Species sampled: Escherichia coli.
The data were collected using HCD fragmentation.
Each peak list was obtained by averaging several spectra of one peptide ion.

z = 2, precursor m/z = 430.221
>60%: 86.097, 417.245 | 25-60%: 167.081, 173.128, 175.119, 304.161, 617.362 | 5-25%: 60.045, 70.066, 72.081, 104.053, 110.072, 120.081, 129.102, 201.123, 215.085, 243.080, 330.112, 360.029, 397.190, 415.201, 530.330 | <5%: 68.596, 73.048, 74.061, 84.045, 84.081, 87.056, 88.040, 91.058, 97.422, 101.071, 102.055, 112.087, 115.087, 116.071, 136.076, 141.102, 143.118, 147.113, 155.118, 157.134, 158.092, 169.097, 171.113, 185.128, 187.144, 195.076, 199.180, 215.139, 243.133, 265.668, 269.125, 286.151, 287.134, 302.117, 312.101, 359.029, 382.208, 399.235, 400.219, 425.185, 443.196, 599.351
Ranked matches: {"Q(pyro)MSLLER": "near certain"}
Monoisotopic mass: 858.4269 Da; From protein: NADP-specific glutamate dehydrogenase (gdhA, P00370); Position in protein: 47-53; Taxon: Escherichia coli
Labelled peaks: {"60.05": "immonium S", "84.05": "a1", "86.10": "immonium L/I", "102.06": "immonium E", "104.05": "immonium M", "112.09": "immonium R-NH3", "158.09": "y1-NH3", "173.13": "int(SL-CO)", "175.12": "y1", "201.12": "int(SL)", "215.09": "a2", "215.14": "int(LE-CO)", "243.08": "b2", "243.13": "int(LE)", "265.67": "y4^2", "286.15": "y2-H2O", "287.13": "y2-NH3", "302.12": "a3", "304.16": "y2", "312.10": "b3-H2O", "330.11": "b3", "399.24": "y3-H2O", "400.22": "y3-NH3", "415.20": "a4", "417.25": "y3", "425.19": "b4-H2O", "443.20": "b4", "530.33": "y4", "599.35": "y5-H2O", "617.36": "y5"}